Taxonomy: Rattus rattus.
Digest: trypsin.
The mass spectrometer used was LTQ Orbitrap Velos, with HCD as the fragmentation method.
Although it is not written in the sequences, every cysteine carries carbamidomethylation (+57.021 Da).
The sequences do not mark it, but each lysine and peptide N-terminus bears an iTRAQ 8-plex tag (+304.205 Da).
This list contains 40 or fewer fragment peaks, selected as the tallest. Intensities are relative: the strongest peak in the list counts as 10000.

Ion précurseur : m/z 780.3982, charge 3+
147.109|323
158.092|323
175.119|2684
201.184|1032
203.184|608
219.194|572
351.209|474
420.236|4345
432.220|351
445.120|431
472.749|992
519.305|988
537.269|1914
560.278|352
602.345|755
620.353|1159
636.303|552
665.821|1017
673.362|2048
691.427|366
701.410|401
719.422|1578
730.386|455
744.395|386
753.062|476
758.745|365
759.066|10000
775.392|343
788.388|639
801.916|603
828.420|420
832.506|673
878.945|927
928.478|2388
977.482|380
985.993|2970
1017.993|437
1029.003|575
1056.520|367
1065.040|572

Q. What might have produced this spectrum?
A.
  DVTVLSM[Oxidation]AEERDLQQER [almost certain]

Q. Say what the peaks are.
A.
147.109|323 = unassigned
158.092|323 = y1-NH3
175.119|2684 = y1
201.184|1032 = unassigned
203.184|608 = unassigned
219.194|572 = unassigned
351.209|474 = unassigned
420.236|4345 = b1
432.220|351 = y3
445.120|431 = unassigned
472.749|992 = y7++
519.305|988 = b2
537.269|1914 = y8++
560.278|352 = y4
602.345|755 = b3-H2O
620.353|1159 = b3
636.303|552 = unassigned
665.821|1017 = unassigned
673.362|2048 = y5
691.427|366 = a4
701.410|401 = b4-H2O
719.422|1578 = b4
730.386|455 = unassigned
744.395|386 = unassigned
753.062|476 = unassigned
758.745|365 = unassigned
759.066|10000 = p-CH4SO+++
775.392|343 = unassigned
788.388|639 = y6
801.916|603 = unassigned
828.420|420 = unassigned
832.506|673 = b5
878.945|927 = unassigned
928.478|2388 = unassigned
977.482|380 = unassigned
985.993|2970 = unassigned
1017.993|437 = unassigned
1029.003|575 = unassigned
1056.520|367 = unassigned
1065.040|572 = unassigned

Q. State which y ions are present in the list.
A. y1, y3, y4, y5, y6, y7 and y8.

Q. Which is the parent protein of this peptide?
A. Zinc finger protein 638 (Zfp638, A0ABK0LYF2, Rattus norvegicus), residues 1747 to 1763 (shared; other genes: 1).

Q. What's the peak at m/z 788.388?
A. That's y6 at m/z 788.388, in other words the last 6 residues (DLQQER), charge 1+.